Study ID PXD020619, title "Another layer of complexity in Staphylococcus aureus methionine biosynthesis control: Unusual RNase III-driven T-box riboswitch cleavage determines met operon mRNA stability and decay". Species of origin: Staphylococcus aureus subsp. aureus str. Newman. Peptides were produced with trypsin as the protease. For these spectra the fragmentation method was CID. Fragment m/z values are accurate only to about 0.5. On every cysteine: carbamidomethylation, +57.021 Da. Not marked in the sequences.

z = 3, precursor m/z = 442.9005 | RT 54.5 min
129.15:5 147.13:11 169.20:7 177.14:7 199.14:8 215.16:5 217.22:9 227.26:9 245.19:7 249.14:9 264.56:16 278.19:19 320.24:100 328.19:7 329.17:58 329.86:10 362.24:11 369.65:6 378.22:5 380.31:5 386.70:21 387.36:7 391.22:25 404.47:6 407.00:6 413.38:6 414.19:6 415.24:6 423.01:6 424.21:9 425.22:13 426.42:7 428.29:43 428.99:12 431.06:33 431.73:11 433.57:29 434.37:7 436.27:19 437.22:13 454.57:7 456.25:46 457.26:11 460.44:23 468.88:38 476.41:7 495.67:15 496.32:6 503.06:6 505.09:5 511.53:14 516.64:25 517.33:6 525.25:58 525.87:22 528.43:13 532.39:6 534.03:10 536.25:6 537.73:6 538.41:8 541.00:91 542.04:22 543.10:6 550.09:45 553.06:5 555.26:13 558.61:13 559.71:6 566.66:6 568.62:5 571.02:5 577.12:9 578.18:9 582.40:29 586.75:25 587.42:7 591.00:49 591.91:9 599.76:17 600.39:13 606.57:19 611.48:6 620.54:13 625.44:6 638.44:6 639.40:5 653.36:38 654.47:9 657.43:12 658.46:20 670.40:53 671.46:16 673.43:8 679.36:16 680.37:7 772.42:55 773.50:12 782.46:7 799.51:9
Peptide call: (+26)-KGPFVDEHLMK, 65%
Peak assignments: 147.13 y1+, 278.19 y2+, 329.17 y5++, 386.70 y6++, 391.22 y3+, 436.27 y7++, 456.25 b4+, 457.26 b4+ isotope, 468.88 b8++, 525.25 b9++, 528.43 y4+, 555.26 b5+, 558.61 y9++, 586.75 y10++, 591.00 b10++, 657.43 y5+, 670.40 b6+, 671.46 b6+ isotope, 772.42 y6+, 773.50 y6+ isotope, 799.51 b7+